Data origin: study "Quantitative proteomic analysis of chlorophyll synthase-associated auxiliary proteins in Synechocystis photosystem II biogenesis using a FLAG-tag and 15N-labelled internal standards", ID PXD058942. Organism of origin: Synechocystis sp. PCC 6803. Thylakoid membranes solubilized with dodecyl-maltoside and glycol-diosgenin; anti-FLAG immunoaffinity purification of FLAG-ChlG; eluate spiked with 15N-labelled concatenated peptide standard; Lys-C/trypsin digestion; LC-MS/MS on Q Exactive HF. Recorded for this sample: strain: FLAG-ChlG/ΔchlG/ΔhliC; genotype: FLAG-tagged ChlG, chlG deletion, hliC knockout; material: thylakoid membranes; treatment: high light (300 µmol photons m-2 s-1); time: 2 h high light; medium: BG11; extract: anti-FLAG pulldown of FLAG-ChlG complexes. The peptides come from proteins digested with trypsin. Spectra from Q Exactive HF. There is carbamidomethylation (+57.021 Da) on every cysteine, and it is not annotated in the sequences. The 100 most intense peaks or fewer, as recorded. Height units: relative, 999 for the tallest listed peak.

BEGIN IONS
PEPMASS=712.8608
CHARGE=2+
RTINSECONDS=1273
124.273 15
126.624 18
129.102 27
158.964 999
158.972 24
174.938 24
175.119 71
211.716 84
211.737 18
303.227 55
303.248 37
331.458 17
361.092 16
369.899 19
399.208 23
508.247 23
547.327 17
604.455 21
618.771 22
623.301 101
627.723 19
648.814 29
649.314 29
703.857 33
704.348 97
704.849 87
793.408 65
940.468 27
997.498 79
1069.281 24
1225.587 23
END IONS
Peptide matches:
  KANNGFAVSHSHR | confident
Mods: none
Calculated mass: 1423.7069 Da
Error: +0.1 ppm
Backbone bonds with an ion: 8 of 12
Species: Synechocystis sp.
Observed mass: 1423.707 Da
Order not shown by the fragments: A7-V8, S9-H10, S11-H12
Peak annotations: 175.119 y1; 399.208 y3; 623.301 y5; 793.408 y7; 940.468 y8; 997.498 y9; 1225.587 y11; 648.814 y12^2; 703.857 p-H2O^2; 704.348 p-NH3^2; 649.314 y12^2+i; 704.849 p-NH3^2+i